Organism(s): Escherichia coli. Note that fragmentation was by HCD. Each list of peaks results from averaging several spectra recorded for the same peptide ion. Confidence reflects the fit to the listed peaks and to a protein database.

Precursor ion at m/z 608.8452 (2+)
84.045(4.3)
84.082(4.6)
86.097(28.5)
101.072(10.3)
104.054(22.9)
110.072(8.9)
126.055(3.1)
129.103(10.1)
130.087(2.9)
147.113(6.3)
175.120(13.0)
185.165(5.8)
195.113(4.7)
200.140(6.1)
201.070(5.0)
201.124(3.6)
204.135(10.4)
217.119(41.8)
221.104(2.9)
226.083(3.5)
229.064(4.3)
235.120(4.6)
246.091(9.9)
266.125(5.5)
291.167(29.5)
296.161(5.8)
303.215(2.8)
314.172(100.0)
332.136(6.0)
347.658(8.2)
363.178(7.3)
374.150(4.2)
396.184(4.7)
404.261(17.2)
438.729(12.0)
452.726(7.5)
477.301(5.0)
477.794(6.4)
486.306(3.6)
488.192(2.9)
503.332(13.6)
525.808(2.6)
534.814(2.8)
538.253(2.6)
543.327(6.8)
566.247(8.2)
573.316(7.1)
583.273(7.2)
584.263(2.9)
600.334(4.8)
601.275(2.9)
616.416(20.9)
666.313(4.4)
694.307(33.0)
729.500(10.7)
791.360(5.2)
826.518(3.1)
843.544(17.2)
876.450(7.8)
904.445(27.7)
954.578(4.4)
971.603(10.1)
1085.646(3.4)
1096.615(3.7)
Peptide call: MNQNLLVTKR (0.99)
Molecular formula: C51H93N17O15S | Calculated monoisotopic mass: 1215.6758 Da | Explained intensity: 38% | Backbone bonds with an ion: 9 of 9 | Species: Escherichia coli | Residues whose order the peaks leave open: none
Marked peaks:
84.045(4.3) (immonium Q-NH3)
84.082(4.6) (immonium K-NH3)
86.097(28.5) (immonium L/I)
101.072(10.3) (immonium Q)
104.054(22.9) (immonium M)
110.072(8.9) (none)
126.055(3.1) (none)
129.103(10.1) (none)
130.087(2.9) (none)
147.113(6.3) (none)
175.120(13.0) (y1)
185.165(5.8) (none)
195.113(4.7) (none)
200.140(6.1) (none)
201.070(5.0) (none)
201.124(3.6) (none)
204.135(10.4) (none)
217.119(41.8) (none)
221.104(2.9) (none)
226.083(3.5) (none)
229.064(4.3) (b2-NH3)
235.120(4.6) (none)
246.091(9.9) (b2)
266.125(5.5) (none)
291.167(29.5) (none)
296.161(5.8) (none)
303.215(2.8) (y2)
314.172(100.0) (none)
332.136(6.0) (none)
347.658(8.2) (none)
363.178(7.3) (none)
374.150(4.2) (b3)
396.184(4.7) (none)
404.261(17.2) (y3)
438.729(12.0) (none)
452.726(7.5) (none)
477.301(5.0) (y8-H2O++)
477.794(6.4) (y8-NH3++)
486.306(3.6) (y8++)
488.192(2.9) (b4)
503.332(13.6) (y4)
525.808(2.6) (none)
534.814(2.8) (y9-NH3++)
538.253(2.6) (none)
543.327(6.8) (y9++)
566.247(8.2) (none)
573.316(7.1) (none)
583.273(7.2) (b5-H2O)
584.263(2.9) (none)
600.334(4.8) (prec-NH3++)
601.275(2.9) (b5)
616.416(20.9) (y5)
666.313(4.4) (none)
694.307(33.0) (none)
729.500(10.7) (y6)
791.360(5.2) (none)
826.518(3.1) (y7-NH3)
843.544(17.2) (y7)
876.450(7.8) (none)
904.445(27.7) (none)
954.578(4.4) (y8-NH3)
971.603(10.1) (y8)
1085.646(3.4) (y9)
1096.615(3.7) (none)